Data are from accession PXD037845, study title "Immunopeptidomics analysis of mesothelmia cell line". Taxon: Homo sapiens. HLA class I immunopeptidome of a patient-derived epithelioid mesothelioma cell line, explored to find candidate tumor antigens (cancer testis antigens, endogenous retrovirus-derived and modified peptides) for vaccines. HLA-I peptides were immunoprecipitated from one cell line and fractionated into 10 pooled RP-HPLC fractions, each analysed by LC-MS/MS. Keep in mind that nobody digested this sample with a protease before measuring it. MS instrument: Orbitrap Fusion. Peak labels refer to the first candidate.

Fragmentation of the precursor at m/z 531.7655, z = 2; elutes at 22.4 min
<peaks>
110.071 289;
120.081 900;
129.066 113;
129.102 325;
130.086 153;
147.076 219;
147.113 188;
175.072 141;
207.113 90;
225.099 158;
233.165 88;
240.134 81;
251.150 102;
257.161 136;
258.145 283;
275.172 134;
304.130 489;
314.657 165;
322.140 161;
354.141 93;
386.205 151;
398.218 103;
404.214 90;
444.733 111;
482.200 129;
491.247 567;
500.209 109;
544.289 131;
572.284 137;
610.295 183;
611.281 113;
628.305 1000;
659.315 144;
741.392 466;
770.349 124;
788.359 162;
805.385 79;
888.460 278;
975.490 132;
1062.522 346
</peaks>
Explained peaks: 147.11 -> y1 | 275.17 -> y2 | 404.21 -> y3 | 491.25 -> y4 | 628.31 -> y5 | 314.66 -> y5(2+) | 741.39 -> y6 | 888.46 -> y7 | 444.73 -> y7(2+) | 975.49 -> y8 | 175.07 -> b2 | 322.14 -> b3 | 572.28 -> b5 | 659.32 -> b6 | 788.36 -> b7 | 129.10 -> y1-H2O | 130.09 -> y1-NH3 | 257.16 -> y2-H2O | 258.15 -> y2-NH3 | 386.21 -> y3-H2O | 610.30 -> y5-H2O | 611.28 -> y5-NH3 | 304.13 -> b3-H2O | 770.35 -> b7-H2O | 147.08 -> a2 | 544.29 -> a5 | 1062.52 -> prec | 225.10 -> HS internal | 251.15 -> LH internal | 354.14 -> HSE internal | 398.22 -> FLH internal | 482.20 -> HSEQ internal | 110.07 -> immonium H | 120.08 -> immonium F
Shortlist:
1. SSFLHSEQK	0.99
Modifications: none
Elemental formula: C46H71N13O16
Calculated monoisotopic mass: 1061.5142 Da
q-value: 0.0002
Protein match: Osteopetrosis-associated transmembrane protein 1 (OSTM1, Q86WC4)
Protein positions: 302-310
Protein's organism: Homo sapiens